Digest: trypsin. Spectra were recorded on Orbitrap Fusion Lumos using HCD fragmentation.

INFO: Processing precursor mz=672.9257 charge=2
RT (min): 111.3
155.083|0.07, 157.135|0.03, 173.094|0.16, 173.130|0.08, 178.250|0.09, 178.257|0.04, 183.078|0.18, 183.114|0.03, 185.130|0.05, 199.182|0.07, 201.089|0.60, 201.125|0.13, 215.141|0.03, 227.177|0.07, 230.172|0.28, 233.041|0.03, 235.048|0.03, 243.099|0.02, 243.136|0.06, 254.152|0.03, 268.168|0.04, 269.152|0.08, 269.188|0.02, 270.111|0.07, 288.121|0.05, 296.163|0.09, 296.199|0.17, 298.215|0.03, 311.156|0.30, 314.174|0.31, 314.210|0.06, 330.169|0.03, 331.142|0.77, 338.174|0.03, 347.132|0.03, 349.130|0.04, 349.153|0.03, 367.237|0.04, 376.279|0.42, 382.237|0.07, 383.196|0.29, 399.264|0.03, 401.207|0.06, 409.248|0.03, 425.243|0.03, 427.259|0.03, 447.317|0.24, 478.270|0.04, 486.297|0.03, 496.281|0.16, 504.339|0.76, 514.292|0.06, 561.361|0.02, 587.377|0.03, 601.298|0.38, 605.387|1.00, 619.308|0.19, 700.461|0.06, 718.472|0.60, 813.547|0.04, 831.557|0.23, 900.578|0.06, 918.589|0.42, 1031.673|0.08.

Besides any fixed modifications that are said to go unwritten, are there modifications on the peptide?
Yes. To report: a TMT 6/10/11-plex tag on K11.

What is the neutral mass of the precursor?
The m/z less the proton mass (1.00728), all multiplied by 2, is 1343.837 Da.

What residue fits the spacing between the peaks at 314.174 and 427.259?
Observed difference: 113.085. Matching residue: leucine or isoleucine (L/I). Residue mass: 113.084.

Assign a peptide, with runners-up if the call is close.
EALLSLLTGAK(+229.16) - 0.99

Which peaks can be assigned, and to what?
y1 (376.279), y2 (447.317), y3 (504.339), y4 (605.387), y5 (718.472), y6 (831.557), y7 (918.589), y8 (1031.673), b2 (201.089), b3 (314.174), b4 (427.259), b5 (514.292), y4-H2O (587.377), y5-H2O (700.461), y6-H2O (813.547), y7-H2O (900.578), b2-H2O (183.078), b3-H2O (296.163), b4-H2O (409.248), b5-H2O (496.281), a2 (173.094), a4 (399.264), a5 (486.297), int(AL-CO) (157.135), int(LS-CO) (173.130), int(LS-H2O) (183.114), int(AL) (185.130), int(LL-CO) (199.182), int(LS) (201.125), int(LT) (215.141), int(LL) (227.177), int(LLS-H2O) (296.199), int(ALL) (298.215), int(LLS) (314.210), tag ion (230.172)

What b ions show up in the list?
b2, b3, b4 and b5.

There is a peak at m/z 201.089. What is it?
It is b2 at m/z 201.089: the first 2 residues (EA), charge 1+.

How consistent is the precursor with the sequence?
Computed m/z 672.9186, giving +10.5 ppm error.

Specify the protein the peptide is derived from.
Nicotinate-nucleotide--dimethylbenzimidazole phosphoribosyltransferase (cobT, B8G2F3), residues 165 to 175.